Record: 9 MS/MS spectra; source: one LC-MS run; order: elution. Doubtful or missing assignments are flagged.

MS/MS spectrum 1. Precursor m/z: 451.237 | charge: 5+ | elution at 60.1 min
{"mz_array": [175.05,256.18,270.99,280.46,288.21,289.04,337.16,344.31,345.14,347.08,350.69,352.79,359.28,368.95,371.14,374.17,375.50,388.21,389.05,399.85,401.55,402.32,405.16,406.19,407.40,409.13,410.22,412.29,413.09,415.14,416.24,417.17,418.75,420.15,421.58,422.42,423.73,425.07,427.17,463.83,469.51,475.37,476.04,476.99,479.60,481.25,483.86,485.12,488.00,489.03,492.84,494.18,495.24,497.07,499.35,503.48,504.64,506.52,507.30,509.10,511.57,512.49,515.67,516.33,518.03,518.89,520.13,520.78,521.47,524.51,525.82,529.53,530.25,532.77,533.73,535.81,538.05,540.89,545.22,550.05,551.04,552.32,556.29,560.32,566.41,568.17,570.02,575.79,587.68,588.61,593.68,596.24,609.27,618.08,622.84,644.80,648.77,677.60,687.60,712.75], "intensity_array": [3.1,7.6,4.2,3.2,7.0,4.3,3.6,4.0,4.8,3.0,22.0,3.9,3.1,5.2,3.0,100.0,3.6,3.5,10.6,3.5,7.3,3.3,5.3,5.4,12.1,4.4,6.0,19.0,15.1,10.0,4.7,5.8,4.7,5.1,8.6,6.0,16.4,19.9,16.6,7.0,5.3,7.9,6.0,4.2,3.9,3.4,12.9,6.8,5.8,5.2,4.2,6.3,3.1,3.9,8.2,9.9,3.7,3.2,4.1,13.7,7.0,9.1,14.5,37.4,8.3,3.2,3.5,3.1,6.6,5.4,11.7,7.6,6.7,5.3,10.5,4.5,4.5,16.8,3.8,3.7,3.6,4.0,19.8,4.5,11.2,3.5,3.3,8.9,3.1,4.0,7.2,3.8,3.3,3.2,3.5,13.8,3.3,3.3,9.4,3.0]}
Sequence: DKC[Carbamidomethyl]ALIKQC[Carbamidomethyl]ANHFHQIIR
Reliability: 99%
PTMs: carbamidomethylation on C3 and carbamidomethylation on C9; Elemental formula: C97H158N32O26S2; Bonds covered: 4 of 17; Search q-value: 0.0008; Protein's organism: Schizosaccharomyces pombe; Order taken from the database: D1-K7, Q8-H12, F13-I16
Fragment assignments:
* 407.40 = y6²⁺
* 415.14 = b7²⁺
* 288.21 = y2
* 175.05 = y1

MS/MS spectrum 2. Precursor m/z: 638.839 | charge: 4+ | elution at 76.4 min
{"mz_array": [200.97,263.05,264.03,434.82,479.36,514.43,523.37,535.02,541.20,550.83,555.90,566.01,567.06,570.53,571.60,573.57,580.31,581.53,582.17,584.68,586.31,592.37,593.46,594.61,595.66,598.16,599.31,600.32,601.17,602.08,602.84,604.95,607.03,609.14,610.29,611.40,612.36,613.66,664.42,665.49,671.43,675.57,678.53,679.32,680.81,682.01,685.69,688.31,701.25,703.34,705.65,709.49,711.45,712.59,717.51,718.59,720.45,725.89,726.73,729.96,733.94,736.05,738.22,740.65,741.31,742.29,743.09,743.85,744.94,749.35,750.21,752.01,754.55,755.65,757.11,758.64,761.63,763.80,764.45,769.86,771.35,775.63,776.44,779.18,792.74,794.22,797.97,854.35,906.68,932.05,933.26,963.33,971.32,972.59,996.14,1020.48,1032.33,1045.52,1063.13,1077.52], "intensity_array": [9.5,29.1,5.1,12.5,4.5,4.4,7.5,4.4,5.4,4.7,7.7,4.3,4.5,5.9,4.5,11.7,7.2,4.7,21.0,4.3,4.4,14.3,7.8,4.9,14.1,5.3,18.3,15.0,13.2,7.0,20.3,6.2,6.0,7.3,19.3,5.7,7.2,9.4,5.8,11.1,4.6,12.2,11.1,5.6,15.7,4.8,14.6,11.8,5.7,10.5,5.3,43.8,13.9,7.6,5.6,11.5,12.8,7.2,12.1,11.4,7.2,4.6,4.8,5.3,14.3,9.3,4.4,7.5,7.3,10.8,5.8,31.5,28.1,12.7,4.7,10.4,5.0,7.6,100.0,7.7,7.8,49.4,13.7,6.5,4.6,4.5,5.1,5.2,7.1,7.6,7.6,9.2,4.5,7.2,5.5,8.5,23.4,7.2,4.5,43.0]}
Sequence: DIAKAEC[Carbamidomethyl]ARLAKEQNLEVIHPF
Reliability: 99%
PTMs: carbamidomethylation on C7; Elemental formula: C112H182N32O34S; Bonds covered: 11 of 21; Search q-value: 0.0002; Protein's organism: Schizosaccharomyces pombe; Order taken from the database: D1-I2, C7-N15, P21-F22
Fragment assignments:
* 764.45 = b20³⁺
* 775.63 = y20³⁺
* 709.49 = y18³⁺
* 1077.52 = b19²⁺
* 752.01 = y19³⁺
* 263.05 = y2
* 610.29 = b6-H2O
* 680.81 = b18³⁺
* 685.69 = y17³⁺
* 741.31 = y6
* 718.59 = b19³⁺
* 963.33 = y16²⁺
* 1020.48 = b18²⁺
* 612.36 = y5
* 854.35 = y7
* 1063.13 = y18²⁺

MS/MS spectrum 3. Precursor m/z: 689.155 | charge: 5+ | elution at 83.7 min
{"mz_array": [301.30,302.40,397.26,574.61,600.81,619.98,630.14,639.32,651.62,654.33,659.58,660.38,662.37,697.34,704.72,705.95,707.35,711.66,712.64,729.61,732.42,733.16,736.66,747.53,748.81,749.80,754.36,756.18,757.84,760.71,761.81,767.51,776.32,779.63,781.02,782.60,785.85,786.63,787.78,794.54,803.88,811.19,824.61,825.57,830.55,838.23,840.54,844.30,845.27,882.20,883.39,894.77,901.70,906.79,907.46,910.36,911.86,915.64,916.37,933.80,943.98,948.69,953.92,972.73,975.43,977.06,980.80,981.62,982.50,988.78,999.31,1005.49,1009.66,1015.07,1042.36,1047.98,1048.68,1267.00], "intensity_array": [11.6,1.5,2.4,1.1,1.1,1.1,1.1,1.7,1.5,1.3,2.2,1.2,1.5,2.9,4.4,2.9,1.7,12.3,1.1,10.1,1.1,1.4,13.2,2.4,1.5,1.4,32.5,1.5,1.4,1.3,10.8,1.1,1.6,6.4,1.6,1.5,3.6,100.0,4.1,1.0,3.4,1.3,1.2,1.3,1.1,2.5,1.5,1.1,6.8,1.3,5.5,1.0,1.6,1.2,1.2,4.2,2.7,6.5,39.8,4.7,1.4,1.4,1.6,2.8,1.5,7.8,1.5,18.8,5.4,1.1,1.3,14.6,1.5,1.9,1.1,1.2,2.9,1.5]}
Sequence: TIPDKQLAAVFHTHGGPENVKFEEVPVAEPGQ
Reliability: 80%
Fragment assignments:
* 981.62 = b27³⁺
* 711.66 = b13²⁺
* 301.30 = y3
* 697.34 = y7

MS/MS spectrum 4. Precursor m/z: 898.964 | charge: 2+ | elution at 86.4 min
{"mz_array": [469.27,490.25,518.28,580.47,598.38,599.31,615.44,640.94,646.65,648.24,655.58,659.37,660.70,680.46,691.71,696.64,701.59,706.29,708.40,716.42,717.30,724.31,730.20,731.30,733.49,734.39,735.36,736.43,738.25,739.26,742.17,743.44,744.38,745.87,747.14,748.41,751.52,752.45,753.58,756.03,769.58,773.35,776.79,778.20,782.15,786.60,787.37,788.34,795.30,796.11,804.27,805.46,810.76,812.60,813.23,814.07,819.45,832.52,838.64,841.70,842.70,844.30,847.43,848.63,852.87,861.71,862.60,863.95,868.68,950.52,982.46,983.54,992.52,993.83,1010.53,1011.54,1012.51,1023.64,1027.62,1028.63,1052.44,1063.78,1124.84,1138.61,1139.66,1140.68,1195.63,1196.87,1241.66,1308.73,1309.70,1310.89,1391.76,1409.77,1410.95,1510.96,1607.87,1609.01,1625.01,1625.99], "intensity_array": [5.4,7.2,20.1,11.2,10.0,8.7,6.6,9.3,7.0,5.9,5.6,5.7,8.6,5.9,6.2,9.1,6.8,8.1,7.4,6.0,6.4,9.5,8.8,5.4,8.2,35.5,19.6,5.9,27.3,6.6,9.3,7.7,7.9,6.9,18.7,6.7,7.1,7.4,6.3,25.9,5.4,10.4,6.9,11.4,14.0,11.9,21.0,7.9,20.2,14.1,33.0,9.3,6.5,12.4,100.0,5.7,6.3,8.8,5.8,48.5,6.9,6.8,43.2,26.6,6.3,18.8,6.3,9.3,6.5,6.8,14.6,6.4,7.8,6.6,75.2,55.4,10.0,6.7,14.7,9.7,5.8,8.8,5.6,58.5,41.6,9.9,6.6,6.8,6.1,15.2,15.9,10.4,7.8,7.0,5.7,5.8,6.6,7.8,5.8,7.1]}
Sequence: DRFVSELYKGLTTNPG
Reliability: 99%
PTMs: none; Elemental formula: C80H125N21O26; Bonds covered: 12 of 15; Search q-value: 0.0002; Protein's organism: Schizosaccharomyces pombe; Order taken from the database: R2-V4, S5-E6
Fragment assignments:
* 813.23 = b14²⁺
* 1010.53 = b8
* 1138.61 = b9
* 1011.54 = b8+i
* 841.70 = y15²⁺
* 847.43 = b7
* 1139.66 = b9+i
* 734.39 = b6
* 756.03 = b13²⁺
* 787.37 = y8
* 518.28 = b4
* 735.36 = b6+i
* 861.71 = b15²⁺
* 1308.73 = b11
* 598.38 = b10²⁺
* 706.29 = a6
* 788.34 = y8+i
* 992.52 = b8-H2O
* 1609.01 = b14-NH3+i
* 1391.76 = b12-H2O
* 490.25 = a4
* 1409.77 = b12
* 950.52 = y9
* 1195.63 = b10
* 1607.87 = b14-NH3
* 717.30 = b6-NH3
* 819.45 = a7
* 716.42 = b6-H2O
* 1410.95 = b12+i
* 659.37 = y7

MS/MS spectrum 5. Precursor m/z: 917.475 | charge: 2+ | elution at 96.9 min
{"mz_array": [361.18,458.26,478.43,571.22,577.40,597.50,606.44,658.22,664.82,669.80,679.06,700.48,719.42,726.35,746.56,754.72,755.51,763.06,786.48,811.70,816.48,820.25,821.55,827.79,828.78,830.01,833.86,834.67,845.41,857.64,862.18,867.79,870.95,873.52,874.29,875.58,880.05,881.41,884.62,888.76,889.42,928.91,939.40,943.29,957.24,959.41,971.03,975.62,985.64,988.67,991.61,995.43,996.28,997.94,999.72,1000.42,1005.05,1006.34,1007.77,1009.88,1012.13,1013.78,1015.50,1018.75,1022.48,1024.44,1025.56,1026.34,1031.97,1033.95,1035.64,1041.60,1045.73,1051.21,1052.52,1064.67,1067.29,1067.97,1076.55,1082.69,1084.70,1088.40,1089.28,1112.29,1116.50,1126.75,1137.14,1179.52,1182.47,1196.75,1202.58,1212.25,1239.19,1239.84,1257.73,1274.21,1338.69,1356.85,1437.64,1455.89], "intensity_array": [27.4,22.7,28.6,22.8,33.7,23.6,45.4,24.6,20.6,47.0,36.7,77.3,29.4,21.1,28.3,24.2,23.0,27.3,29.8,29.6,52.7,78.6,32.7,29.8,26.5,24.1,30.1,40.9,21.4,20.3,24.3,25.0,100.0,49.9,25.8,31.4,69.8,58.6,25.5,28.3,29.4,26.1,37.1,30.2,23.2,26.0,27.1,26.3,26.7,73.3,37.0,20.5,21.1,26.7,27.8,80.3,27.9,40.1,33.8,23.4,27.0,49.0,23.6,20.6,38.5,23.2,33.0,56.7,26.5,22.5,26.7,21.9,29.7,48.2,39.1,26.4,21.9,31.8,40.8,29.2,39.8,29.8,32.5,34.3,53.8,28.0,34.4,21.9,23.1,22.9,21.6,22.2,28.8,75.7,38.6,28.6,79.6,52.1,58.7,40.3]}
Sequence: [Acetyl]-SSLEQLKATGTVVVSDTG
Reliability: 90%
PTMs: acetylation on the N-terminus; Elemental formula: C77H132N20O31; Bonds covered: 6 of 17; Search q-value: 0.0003; Protein's organism: Schizosaccharomyces pombe; Order taken from the database: S1-L6, A8-T9, G10-V12, S15-G18
Fragment assignments:
* 1000.42 = b9
* 700.48 = b6
* 1356.85 = b13
* 834.67 = y9
* 1455.89 = b14
* 1006.34 = y11
* 1257.73 = b12
* 577.40 = y6
* 478.43 = y5
* 361.18 = y4-H2O

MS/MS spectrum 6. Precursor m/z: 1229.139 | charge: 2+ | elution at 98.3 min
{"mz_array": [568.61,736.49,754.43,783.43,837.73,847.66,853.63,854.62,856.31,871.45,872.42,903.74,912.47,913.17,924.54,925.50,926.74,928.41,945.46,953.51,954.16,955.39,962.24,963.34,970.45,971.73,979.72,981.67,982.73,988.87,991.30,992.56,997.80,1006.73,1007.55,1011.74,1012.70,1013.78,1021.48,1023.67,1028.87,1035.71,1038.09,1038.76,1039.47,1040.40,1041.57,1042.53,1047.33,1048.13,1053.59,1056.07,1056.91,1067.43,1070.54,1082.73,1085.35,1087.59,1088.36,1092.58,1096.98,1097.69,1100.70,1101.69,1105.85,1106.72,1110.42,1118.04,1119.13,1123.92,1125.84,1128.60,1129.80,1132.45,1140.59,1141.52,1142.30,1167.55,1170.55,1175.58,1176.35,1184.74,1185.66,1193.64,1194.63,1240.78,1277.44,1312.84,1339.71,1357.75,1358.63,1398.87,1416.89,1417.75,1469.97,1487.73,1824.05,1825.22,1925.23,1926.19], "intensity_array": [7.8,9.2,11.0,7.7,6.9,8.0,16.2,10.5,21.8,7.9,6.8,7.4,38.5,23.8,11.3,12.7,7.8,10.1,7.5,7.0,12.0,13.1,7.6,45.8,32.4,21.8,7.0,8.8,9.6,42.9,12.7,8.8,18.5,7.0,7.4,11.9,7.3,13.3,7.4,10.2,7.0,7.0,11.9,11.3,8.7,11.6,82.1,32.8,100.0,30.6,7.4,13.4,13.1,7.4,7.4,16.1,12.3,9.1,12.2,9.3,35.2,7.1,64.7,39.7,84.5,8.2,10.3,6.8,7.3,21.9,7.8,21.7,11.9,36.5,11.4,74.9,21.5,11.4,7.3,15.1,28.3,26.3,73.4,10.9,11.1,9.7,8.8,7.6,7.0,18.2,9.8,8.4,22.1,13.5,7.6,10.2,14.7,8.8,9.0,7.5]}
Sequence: DAILAEEEVASTQPKQITSVVASA
Reliability: 99%
PTMs: none; Elemental formula: C105H177N27O40; Bonds covered: 11 of 23; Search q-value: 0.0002; Protein's organism: Schizosaccharomyces pombe; Order taken from the database: D1-E8, T12-Q13, P14-I17, A22-S23
Fragment assignments:
* 1105.85 = b21²⁺
* 1041.57 = b10
* 1100.70 = y11
* 963.34 = b18²⁺
* 1101.69 = y11+i
* 912.47 = b17²⁺
* 1042.53 = b10+i
* 970.45 = b9
* 1184.74 = b23²⁺
* 1416.89 = y14
* 1128.60 = b11
* 1357.75 = b13
* 1082.73 = y11-H2O
* 1824.05 = b17
* 1417.75 = y14+i
* 1056.07 = b20²⁺
* 1487.73 = y15
* 1358.63 = b13+i
* 1825.22 = b17+i
* 871.45 = b8
* 1469.97 = y15-H2O
* 1312.84 = y13-NH3
* 953.51 = b9-NH3
* 1006.73 = b19²⁺
* 1339.71 = b13-H2O

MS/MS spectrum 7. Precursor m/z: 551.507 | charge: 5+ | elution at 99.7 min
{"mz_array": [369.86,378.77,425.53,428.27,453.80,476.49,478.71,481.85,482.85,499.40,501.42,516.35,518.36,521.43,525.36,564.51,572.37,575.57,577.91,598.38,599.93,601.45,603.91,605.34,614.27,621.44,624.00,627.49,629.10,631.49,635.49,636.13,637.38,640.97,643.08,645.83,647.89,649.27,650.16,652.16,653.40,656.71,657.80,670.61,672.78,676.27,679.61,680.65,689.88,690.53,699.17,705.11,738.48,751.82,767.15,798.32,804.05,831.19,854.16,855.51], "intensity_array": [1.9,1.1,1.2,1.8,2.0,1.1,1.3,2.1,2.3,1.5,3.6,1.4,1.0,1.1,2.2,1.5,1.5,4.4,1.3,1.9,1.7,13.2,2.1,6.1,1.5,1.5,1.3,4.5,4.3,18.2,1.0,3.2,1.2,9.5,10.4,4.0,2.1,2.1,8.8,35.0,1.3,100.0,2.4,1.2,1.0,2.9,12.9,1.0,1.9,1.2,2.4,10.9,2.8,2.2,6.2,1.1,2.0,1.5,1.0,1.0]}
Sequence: DVVLREHIFSTVTEIFKRHGGVTL
Reliability: 90%
PTMs: none; Elemental formula: C125H201N35O35; Bonds covered: 2 of 23; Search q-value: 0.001; Protein's organism: Schizosaccharomyces pombe; Order taken from the database: D1-I8, F9-V12, T13-L24
Fragment assignments:
* 679.61 = y12²⁺
* 699.17 = b12²⁺
* 481.85 = b8²⁺

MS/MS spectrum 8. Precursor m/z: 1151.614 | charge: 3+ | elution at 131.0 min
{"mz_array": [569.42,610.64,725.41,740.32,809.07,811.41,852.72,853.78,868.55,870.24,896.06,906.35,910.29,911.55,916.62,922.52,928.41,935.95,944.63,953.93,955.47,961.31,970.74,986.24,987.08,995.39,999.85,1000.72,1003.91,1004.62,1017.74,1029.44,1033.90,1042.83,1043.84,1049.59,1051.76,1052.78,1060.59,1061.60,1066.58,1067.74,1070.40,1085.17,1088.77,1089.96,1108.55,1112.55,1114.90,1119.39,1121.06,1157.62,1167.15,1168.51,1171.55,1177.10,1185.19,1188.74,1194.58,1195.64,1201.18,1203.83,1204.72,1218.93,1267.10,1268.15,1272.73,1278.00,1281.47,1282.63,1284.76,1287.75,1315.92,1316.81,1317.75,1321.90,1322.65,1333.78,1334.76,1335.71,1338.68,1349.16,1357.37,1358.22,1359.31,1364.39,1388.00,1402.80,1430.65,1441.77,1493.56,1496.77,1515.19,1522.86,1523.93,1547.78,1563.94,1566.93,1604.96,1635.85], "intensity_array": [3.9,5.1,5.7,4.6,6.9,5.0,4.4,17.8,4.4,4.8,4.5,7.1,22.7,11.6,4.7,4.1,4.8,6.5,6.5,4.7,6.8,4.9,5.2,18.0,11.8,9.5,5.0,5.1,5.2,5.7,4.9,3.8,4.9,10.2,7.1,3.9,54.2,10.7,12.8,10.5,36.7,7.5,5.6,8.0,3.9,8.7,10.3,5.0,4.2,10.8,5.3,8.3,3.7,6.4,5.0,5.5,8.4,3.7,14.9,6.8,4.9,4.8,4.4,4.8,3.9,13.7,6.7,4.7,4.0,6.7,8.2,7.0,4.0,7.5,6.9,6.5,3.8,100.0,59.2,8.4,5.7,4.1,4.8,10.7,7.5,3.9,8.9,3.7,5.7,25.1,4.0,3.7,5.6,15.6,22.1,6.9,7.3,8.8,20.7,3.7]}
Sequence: DMRLSAGAGFIYPLAAAISTIPGLPTKPAYYNI
Reliability: 90%
PTMs: none; Elemental formula: C161H250N38O44S; Bonds covered: 11 of 32; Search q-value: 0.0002; Protein's organism: Schizosaccharomyces pombe; Order taken from the database: D1-I11, P13-A15, I18-S19, T20-I21, P22-L24, P25-T26, P28-A29, Y31-I33
Fragment assignments:
* 1333.78 = y12
* 1334.76 = y12+i
* 1051.76 = b21-H2O²⁺
* 1066.58 = y9
* 1441.77 = b29²⁺
* 910.29 = y17²⁺ or b18²⁺
* 853.78 = b17²⁺
* 1522.86 = b30²⁺
* 1194.58 = b24²⁺
* 1060.59 = b21²⁺
* 1119.39 = b11
* 1185.19 = b24-H2O²⁺
* 1067.74 = y9+i
* 1563.94 = b15
* 1547.78 = y14
* 1282.63 = b12
* 1357.37 = b27²⁺
* 740.32 = y6
* 868.55 = y7

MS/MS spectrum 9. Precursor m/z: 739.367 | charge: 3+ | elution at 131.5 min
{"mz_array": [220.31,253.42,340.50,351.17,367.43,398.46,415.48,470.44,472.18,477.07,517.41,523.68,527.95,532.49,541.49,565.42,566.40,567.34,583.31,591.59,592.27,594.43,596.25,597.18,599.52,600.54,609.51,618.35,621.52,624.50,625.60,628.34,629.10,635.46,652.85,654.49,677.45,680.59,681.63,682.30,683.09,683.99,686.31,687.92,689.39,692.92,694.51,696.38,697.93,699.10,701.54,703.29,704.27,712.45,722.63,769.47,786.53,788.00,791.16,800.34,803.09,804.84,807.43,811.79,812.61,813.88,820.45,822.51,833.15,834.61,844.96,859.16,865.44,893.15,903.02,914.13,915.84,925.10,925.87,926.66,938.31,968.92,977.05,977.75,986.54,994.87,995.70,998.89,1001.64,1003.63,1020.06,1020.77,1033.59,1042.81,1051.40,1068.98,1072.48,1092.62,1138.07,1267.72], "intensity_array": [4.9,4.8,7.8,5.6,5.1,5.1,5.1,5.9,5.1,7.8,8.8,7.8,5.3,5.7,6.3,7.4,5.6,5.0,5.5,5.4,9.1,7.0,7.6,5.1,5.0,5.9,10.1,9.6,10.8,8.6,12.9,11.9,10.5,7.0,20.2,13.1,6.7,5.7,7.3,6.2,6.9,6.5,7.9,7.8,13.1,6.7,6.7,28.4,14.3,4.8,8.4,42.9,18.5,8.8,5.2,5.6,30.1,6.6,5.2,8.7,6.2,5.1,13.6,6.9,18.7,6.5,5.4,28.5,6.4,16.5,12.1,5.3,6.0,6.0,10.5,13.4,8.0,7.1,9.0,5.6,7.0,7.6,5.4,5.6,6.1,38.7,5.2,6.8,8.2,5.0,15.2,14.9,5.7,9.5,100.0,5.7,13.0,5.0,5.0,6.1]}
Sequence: DLC[Carbamidomethyl]QSEPIYANLNGGLELLP
Reliability: 60%
Other candidates: AGNNDYKARAAATTVWVSSPH [10%]
Fragment assignments under the best match:
* 1051.40 = b19²⁺
* 703.29 = b12²⁺
* 994.87 = b18²⁺
* 812.61 = y8
* 517.41 = b4

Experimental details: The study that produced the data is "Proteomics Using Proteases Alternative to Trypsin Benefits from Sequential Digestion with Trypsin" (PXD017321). The sample derives from Schizosaccharomyces pombe OY26. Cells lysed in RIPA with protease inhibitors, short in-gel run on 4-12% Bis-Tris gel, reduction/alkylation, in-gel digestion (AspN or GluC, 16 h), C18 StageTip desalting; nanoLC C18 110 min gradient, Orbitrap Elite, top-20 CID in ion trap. Experimental condition: strain: oy26; material: whole cell lysate; extract: in-gel digest with AspN. The peptides come from proteins digested with Asp-N. Instrument and fragmentation method: LTQ Orbitrap Elite, CID. MS2 resolution: low (0.5 m/z tolerance).